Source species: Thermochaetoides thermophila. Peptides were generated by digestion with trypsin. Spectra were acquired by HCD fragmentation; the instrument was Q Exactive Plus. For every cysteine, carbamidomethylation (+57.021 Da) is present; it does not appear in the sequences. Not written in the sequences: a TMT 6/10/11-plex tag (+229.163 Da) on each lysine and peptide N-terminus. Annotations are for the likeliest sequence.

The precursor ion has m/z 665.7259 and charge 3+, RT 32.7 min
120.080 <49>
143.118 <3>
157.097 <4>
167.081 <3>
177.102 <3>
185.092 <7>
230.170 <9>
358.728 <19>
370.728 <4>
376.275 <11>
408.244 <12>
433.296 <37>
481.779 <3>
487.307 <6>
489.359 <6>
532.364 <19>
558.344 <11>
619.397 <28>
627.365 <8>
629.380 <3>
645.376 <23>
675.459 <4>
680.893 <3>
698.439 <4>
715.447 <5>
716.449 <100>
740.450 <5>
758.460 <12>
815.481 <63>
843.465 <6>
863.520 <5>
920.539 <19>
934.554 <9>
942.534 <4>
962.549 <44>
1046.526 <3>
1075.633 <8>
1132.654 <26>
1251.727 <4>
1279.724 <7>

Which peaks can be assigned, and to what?
376.275: y(1)+
433.296: y(2)+
532.364: y(3)+
619.397: y(4)+
716.449: y(5)+
358.728: y(5)++
863.520: y(6)+
920.539: y(7)+
487.307: b(3)+
558.344: b(4)+
645.376: b(5)+
758.460: b(6)+
815.481: b(7)+
962.549: b(8)+
1075.633: b(9)+
1132.654: b(10)+
1279.724: b(11)+
698.439: y(5)-H2O+
627.365: b(5)-H2O+
740.450: b(6)-H2O+
934.554: a(8)+
1251.727: a(11)+
157.097: int(GV)
167.081: int(PS-H2O)
185.092: int(PS)
120.080: imm F
230.170: cleaved tag

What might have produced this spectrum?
{"TGVASIGFIGFPSVGK": 0.99}

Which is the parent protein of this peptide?
Putative GTP-binding protein (CTHT_0024120, G0S5A5, Chaetomium thermophilum), residues 62 to 77.

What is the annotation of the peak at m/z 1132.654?
At m/z 1132.654 the ion is b(10)+, which denotes the first 10 residues (TGVASIGFIG), charge 1+.

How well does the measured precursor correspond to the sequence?
Theoretical m/z = 665.7275, thus error = -2.4 ppm.

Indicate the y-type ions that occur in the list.
y1, y2, y3, y4, y5, y6 and y7.